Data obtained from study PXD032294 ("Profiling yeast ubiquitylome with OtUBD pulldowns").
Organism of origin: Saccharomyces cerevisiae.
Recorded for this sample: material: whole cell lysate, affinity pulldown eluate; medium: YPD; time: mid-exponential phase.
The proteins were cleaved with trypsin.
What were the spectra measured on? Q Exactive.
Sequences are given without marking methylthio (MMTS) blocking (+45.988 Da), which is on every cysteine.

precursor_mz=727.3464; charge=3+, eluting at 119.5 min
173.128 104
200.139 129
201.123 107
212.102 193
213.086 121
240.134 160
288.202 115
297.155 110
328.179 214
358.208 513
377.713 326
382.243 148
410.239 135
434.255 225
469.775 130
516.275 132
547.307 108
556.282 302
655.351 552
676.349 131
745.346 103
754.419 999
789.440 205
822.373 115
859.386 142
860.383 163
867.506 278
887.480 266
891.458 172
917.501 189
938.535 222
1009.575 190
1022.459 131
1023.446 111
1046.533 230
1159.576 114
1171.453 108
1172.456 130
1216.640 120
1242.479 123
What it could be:
1. RGDNIVVLAACYNNDGTPNK: confident, 99%
Precursor mass error: +1.1 ppm
Share of listed intensity explained: 62%
Cleavages seen: 11 of 19
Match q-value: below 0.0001
Protein match: Glutamine synthetase (GLN1, P32288)
Protein's organism: Saccharomyces cerevisiae
Measured neutral mass: 2179.017 Da
Stretches of unproven order: R1-I5, N14-D15, G16-T17, P18-K20
Peak assignments: 754.419 is b7 | 655.351 is b6 | 358.208 is y3 | 377.713 is b7^2+ | 556.282 is b5 | 867.506 is b8 | 434.255 is b8^2+ | 938.535 is b9 | 328.179 is b6^2+ | 212.102 is int. PN | 1009.575 is b10 | 859.386 is y8 | 516.275 is y5 | 1022.459 is y9 | 469.775 is b9^2+ | 1172.456 is y10 iso1 | 1242.479 is y11 | 1171.453 is y10 | 745.346 is y7